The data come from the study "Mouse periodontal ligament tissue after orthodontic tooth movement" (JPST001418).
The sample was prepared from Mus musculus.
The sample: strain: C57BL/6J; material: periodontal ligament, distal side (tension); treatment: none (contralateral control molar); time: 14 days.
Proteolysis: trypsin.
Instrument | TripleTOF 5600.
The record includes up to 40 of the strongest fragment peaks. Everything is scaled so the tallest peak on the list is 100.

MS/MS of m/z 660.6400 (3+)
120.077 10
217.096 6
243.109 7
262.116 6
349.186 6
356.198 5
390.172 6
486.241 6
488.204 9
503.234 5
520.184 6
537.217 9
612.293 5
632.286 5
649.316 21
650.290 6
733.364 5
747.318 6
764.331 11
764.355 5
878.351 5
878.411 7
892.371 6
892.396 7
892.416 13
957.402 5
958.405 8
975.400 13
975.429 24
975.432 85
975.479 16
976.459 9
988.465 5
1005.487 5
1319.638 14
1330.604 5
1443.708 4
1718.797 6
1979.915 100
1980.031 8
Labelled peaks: 262.116: b(2), 349.186: y(3), 390.172: b(3), 486.241: y(4), 520.184: b(4)-17, 537.217: b(4), 632.286: b(5)-18, 649.316: y(5), 650.290: b(5), 747.318: b(6)-17, 764.331: b(6), 892.396: b(7), 957.402: y(8)-18, 958.405: y(8)-17, 975.429: y(8), 988.465: b(8)-17, 1005.487: b(8), 1330.604: y(11), 1443.708: y(12), 1718.797: y(14)
Possible identities:
1. FNQM(ox)LNQIPNDYHSSR: 0.99
Modifications: oxidation on M4
Share of listed intensity explained: 32%
Bonds covered: 10 of 15
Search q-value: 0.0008
Protein match: Collagen alpha-1(XII) chain (Col12a1, Q60847)
Protein's organism: Mus musculus
Precursor neutral mass: 1978.898 Da